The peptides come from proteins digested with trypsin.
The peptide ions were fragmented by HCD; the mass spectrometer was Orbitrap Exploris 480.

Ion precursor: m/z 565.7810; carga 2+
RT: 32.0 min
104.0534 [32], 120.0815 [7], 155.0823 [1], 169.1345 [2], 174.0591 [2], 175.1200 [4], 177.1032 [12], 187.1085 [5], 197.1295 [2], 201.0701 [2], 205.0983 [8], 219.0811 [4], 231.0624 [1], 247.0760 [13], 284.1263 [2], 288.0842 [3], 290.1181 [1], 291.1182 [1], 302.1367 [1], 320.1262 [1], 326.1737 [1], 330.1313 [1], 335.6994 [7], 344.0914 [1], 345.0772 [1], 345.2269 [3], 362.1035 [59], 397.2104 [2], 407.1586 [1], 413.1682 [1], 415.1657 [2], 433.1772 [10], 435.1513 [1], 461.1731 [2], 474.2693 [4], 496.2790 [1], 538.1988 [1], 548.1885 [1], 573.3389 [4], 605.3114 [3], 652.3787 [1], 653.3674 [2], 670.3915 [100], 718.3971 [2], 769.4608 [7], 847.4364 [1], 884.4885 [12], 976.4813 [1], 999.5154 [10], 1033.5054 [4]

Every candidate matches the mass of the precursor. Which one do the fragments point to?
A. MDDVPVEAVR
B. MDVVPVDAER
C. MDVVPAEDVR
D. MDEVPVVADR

Candidate A, MDDVPVEAVR. A count of matched b and y ions gives 12 for A, 4 for B, 4 for C and 4 for D.

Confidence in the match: almost certain
Assigned peaks: 175.1200 y1; 345.2269 y3; 474.2693 y4; 573.3389 y5; 670.3915 y6; 335.6994 y6++; 769.4608 y7; 884.4885 y8; 999.5154 y9; 247.0760 b2; 362.1035 b3; 461.1731 b4; 652.3787 y6-H2O; 653.3674 y6-NH3; 344.0914 b3-H2O; 219.0811 a2; 433.1772 a4; 169.1345 int(VP-CO); 197.1295 int(VP); 231.0624 int(DD); 326.1737 int(PVE); 330.1313 int(DDV); 397.2104 int(PVEA); 496.2790 int(PVEAV); 104.0534 Imm-M